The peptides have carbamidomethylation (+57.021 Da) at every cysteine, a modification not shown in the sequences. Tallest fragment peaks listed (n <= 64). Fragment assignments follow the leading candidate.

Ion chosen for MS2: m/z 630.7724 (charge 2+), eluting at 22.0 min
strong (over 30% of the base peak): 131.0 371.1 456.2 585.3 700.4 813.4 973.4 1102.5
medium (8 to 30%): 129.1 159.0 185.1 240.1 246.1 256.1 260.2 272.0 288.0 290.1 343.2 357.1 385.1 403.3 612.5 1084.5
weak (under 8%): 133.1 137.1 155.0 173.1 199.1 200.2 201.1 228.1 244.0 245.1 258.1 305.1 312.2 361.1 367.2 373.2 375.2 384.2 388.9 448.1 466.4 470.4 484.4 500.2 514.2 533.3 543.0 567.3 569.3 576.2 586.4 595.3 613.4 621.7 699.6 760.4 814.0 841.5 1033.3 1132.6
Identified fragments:
185.1	y(1) +R[+10.0083]
385.1	y(3) +AE
456.2	y(4) +A
585.3	y(5) +E
700.4	y(6) +D
813.4	y(7) +I
973.4	y(8) +C
1102.5	y(9) +E
159.0	b(2) +SA
288.0	b(3) +E
448.1	b(4) +C
367.2	y(3)-H2O
567.3	y(5)-H2O
1084.5	y(9)-H2O
131.0	a(2)
260.2	a(3)
586.4	y(5)+i
Peptide candidates:
1. SAECIDEAAER[+10.0083]: 0.99
Elemental formula: C42[13C]6H79N11[15N]4O22S; Monoisotopic mass: 1259.5327 Da; Error: -2.0 ppm; Share of listed intensity explained: 57%; Backbone bonds with an ion: 8 of 10; Protein match: Xaa-Arg dipeptidase (PM20D2, Q8IYS1); Location: 27-37; Protein's organism: Homo sapiens; Observed mass: 1259.530 Da; Residues whose order the peaks leave open: S1-A2, A9-E10

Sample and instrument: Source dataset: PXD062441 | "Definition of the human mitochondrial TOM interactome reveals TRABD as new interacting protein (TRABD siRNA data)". Sample from Homo sapiens. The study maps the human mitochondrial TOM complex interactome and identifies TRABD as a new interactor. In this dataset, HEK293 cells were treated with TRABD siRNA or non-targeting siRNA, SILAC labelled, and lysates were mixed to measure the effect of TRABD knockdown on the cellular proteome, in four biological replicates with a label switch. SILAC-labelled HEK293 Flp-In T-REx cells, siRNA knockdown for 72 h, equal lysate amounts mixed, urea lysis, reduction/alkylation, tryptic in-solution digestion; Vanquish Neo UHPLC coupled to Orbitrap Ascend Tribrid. Sample details: strain: HEK293 Flp-In T-REx; material: whole cell lysate; medium: SILAC DMEM high glucose with 10% dialyzed FBS; time: 72 h after siRNA transfection; silac mix: TRABD siRNA versus non-targeting siRNA. Protease for the digest: trypsin. Setup: Orbitrap Ascend, HCD. Expect fragment mass errors of up to 0.5 m/z.